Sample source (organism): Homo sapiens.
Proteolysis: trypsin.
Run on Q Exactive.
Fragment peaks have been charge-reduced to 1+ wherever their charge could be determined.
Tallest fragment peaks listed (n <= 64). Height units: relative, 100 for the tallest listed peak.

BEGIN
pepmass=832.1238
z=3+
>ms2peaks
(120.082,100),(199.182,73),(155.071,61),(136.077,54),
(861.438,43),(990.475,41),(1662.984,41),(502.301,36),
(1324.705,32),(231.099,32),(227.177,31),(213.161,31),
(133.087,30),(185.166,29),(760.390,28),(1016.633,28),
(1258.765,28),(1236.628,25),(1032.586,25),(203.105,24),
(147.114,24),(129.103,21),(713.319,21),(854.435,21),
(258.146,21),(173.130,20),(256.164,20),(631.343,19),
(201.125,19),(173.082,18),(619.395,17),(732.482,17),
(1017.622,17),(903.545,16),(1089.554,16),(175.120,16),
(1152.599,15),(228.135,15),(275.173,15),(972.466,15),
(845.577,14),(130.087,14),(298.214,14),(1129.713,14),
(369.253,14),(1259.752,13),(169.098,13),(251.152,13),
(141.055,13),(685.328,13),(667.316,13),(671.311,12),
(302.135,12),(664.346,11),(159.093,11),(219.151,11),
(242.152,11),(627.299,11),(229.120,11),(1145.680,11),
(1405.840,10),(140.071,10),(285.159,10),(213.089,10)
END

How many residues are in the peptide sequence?
A total of 23 residues.

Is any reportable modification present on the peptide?
No modifications to list.

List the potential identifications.
- ILAAILHLGNIEFVETEEGGLQK (confidence 99%)

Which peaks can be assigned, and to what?
120.082: imm. F, 199.182: a2, 861.438: y8, 990.475: y9, 502.301: y5, 231.099: internal-ET, 227.177: b2, 760.390: y7, 1016.633: b10, 1258.765: b12, 1236.628: y11, 203.105: internal-ET-CO, 147.114: y1, 129.103: y1-H2O, 258.146: y2-NH3, 631.343: y6, 201.125: internal-VE-CO, 732.482: b7, 1089.554: y10, 228.135: internal-NI, 275.173: y2, 972.466: y9-H2O, 845.577: b8, 130.087: y1-NH3, 298.214: b3, 1129.713: b11, 369.253: b4, 251.152: internal-LH, 242.152: internal-LQ, 229.120: internal-VE, 1405.840: b13, 285.159: internal-LGN, 213.089: internal-ET-H2O

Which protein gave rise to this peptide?
Unconventional myosin-Ig (MYO1G, B0I1T2), residues 275 to 297.

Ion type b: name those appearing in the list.
b2, b3, b4, b7, b8, b10, b11, b12 and b13.

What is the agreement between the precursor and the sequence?
With a calculated m/z of 832.1232, the error comes to +0.7 ppm.

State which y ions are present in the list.
y1, y2, y5, y6, y7, y8, y9, y10 and y11.